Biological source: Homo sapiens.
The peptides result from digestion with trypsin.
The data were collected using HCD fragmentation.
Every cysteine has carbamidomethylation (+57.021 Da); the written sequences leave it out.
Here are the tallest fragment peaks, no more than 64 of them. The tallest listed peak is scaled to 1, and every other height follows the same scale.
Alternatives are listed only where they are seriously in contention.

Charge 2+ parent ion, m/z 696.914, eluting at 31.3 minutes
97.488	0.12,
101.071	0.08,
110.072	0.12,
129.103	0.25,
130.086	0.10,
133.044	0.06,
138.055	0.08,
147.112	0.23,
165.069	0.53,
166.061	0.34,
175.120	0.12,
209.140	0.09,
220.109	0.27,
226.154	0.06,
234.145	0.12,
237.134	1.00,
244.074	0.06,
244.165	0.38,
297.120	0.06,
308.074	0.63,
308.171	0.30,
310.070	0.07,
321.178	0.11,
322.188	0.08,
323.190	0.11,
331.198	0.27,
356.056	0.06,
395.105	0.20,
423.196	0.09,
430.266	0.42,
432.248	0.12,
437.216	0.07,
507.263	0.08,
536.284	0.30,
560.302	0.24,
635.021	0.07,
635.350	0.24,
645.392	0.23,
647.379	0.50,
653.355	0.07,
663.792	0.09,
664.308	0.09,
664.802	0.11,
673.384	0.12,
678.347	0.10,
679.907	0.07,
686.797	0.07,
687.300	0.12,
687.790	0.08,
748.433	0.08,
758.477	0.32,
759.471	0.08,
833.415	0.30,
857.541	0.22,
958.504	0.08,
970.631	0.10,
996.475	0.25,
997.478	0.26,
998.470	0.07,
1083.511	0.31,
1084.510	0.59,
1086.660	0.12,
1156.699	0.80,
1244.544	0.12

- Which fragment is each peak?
  147.11 y1; 234.15 y2; 430.27 y4; 645.39 y6; 758.48 y7; 857.54 y8; 970.63 y9; 1156.70 y11; 647.38 y12++; 237.13 b2; 308.17 b3; 423.20 b4; 536.28 b5; 635.35 b6; 748.43 b7; 129.10 y1-H2O; 130.09 y1-NH3; 209.14 a2; 226.15 internal KP; 437.22 internal HADL; 110.07 H immonium

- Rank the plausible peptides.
  VHADLVISKPVSK [99%]

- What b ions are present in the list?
  b2, b3, b4, b5, b6 and b7.

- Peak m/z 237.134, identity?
  m/z 237.134 is due to b2, that is, the first 2 residues (VH), charge 1+.